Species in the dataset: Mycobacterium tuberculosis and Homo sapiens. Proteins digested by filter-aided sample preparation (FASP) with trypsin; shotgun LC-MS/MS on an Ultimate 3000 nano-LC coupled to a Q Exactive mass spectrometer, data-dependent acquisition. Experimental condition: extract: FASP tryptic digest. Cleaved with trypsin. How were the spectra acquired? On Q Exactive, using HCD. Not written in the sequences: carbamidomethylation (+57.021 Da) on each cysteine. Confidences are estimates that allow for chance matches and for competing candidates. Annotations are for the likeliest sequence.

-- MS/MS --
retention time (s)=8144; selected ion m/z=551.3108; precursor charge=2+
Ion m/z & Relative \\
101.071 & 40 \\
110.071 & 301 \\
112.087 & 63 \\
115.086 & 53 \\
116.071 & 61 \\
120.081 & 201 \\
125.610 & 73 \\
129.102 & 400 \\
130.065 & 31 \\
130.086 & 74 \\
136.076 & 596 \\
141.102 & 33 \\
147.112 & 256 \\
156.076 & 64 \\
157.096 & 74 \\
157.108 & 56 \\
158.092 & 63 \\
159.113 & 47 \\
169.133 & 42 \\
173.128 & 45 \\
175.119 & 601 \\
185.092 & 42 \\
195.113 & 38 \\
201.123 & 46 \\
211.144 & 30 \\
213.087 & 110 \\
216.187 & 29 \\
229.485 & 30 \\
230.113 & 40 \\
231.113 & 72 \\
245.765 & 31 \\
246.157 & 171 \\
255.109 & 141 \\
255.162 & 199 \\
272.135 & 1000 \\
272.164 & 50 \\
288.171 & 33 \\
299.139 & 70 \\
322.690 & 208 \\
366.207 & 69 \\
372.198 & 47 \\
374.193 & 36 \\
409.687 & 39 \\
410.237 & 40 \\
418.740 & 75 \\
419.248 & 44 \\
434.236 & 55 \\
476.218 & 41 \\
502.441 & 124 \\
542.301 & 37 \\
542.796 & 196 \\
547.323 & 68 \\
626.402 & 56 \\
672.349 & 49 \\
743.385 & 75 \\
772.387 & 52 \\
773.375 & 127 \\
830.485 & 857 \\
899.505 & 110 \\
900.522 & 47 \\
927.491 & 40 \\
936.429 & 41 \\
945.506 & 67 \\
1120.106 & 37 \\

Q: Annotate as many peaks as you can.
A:
y1 +R	175.119
y2 +A	246.157
y6	626.402
y8 +GF	830.485
y9 +N[+0.9840]	945.506
b2 +RN[+0.9840]	272.135
b4 +GF	476.218
b6 +PV	672.349
b7 +A	743.385
b7++	372.198
b9 +LA	927.491
y1-H2O	157.108
y1-NH3	158.092
b2-NH3	255.109
a9	899.505
precursor-H2O++	542.301
precursor-NH3++	542.796
R-NH3 immonium	112.087
F immonium	120.081

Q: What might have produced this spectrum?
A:
#1 RN[+0.9840]GFPVALAR 99%

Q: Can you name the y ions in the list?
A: y1, y2, y6, y8 and y9.